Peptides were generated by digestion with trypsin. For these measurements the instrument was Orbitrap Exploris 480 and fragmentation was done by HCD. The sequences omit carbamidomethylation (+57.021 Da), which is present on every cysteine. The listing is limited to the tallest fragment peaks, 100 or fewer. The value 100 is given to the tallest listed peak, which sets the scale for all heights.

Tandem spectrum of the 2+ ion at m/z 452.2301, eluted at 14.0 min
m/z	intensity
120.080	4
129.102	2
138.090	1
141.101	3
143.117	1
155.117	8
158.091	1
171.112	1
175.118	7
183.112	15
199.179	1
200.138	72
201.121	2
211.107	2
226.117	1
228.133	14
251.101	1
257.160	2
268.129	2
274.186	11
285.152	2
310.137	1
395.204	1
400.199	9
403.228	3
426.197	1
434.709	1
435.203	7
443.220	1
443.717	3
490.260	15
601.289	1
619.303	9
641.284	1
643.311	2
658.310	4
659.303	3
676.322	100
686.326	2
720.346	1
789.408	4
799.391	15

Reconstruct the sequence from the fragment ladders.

The precursor ion (m/z 452.2301, charge 2+) has a neutral mass of 902.446 Da.

y-ion series, C-terminus onward, starting at 19.018 (water plus a proton):
y1 175.118: +156.100 = R
y2 274.186: +99.068 = V
y3 403.228: +129.042 = E
y4 490.260: +87.032 = S
y5 619.303: +129.043 = E
y6 676.322: +57.019 = G
y7 789.408: +113.086 = L/I
What remains between the final y ion and the whole peptide (MH+)? 114.04 = N

Stepping through the b ions from the N-terminus, beginning from a proton (1.007):
b2 228.133: +227.126 = a gap that could be A + R, or L/I + N, or Q + V
b3 285.152: +57.019 = G

Calculated mass 902.446 Da; matched peptide NLGESEVR. The masses do not tell L from I, so that choice is not read from the ladders.

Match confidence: near certain, 99%
Fragment matches:
ion	m/z
LG-CO internal	143.117
y1-NH3	158.091
LG internal	171.112
y1	175.118
a2	200.138
b2-NH3	211.107
b2	228.133
a3	257.160
b3-NH3	268.129
y2	274.186
b3	285.152
y7++	395.204
y3	403.228
prec-H2O++	443.220
prec-NH3++	443.717
y4	490.260
y5-H2O	601.289
y5	619.303
y6-H2O	658.310
y6	676.322
y7	789.408